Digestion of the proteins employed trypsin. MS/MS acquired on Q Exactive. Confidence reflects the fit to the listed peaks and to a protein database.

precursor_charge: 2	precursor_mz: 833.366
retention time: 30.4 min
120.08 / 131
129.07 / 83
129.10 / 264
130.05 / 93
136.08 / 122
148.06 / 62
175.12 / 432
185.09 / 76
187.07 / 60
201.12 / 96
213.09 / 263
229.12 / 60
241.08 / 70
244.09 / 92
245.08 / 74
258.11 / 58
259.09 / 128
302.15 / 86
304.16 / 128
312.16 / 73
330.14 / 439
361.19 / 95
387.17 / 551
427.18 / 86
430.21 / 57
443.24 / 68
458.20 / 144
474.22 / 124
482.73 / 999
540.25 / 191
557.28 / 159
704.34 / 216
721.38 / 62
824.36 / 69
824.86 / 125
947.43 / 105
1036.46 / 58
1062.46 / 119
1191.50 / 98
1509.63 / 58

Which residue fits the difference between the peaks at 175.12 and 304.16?
The gap equals 129.04 and corresponds to glutamate (E), which has a residue mass of 129.04.

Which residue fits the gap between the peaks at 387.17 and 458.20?
The interval measures 71.03 and matches alanine (A), residue mass 71.04.

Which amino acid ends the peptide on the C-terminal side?
Arginine (R)

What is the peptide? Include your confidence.
#1 (-17.03)-QFAGAEDNEFNRER: 99%

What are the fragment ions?
175.12 = y1, 304.16 = y2, 721.38 = y5, 482.73 = y7++, 540.25 = y8++, 330.14 = b3, 387.17 = b4, 458.20 = b5, 443.24 = y3-NH3, 557.28 = y4-NH3, 704.34 = y5-NH3, 947.43 = y7-NH3, 474.22 = y7-NH3++, 1062.46 = y8-NH3, 1191.50 = y9-NH3, 302.15 = a3, 430.21 = a5, 824.36 = p-H2O++, 824.86 = p-NH3++, 129.07 = internal AG, 244.09 = internal NE, 245.08 = internal ED, 258.11 = internal GAE, 120.08 = F immonium

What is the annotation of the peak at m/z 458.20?
m/z 458.20, ion b5, the first 5 residues (QFAGA), charge 1+.

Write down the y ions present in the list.
y1, y2, y5, y7 and y8.